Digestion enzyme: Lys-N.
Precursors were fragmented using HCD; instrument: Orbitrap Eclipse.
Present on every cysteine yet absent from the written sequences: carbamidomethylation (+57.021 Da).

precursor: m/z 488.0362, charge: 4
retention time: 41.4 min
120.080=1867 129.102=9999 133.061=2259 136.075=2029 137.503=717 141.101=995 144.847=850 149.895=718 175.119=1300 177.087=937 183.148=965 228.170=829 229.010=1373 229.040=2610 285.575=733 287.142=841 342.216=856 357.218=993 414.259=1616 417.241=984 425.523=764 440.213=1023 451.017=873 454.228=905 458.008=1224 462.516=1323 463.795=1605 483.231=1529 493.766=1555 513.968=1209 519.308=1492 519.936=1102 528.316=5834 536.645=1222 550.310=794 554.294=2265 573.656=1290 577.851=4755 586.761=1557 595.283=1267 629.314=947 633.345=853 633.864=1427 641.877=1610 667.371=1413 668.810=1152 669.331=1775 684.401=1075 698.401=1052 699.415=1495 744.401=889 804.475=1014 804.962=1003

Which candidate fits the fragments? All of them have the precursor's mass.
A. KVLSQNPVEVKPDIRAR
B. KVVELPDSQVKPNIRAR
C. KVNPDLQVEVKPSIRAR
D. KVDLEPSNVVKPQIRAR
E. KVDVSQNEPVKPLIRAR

C, namely KVNPDLQVEVKPSIRAR. Matches among the b and y ions: 2 for A, 2 for B, 13 for C, 2 for D and 2 for E.

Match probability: 0.99
Fragment ions: y1 at 175.12; y6 at 699.42; y7²⁺ at 414.26; y8²⁺ at 463.80; y9²⁺ at 528.32; y10²⁺ at 577.85; y11²⁺ at 641.88; y14²⁺ at 804.48; y14³⁺ at 536.65; b2 at 228.17; b3 at 342.22; b5 at 554.29; b6 at 667.37; y9-H2O²⁺ at 519.31; int NPDL at 440.21; int PDLQ at 454.23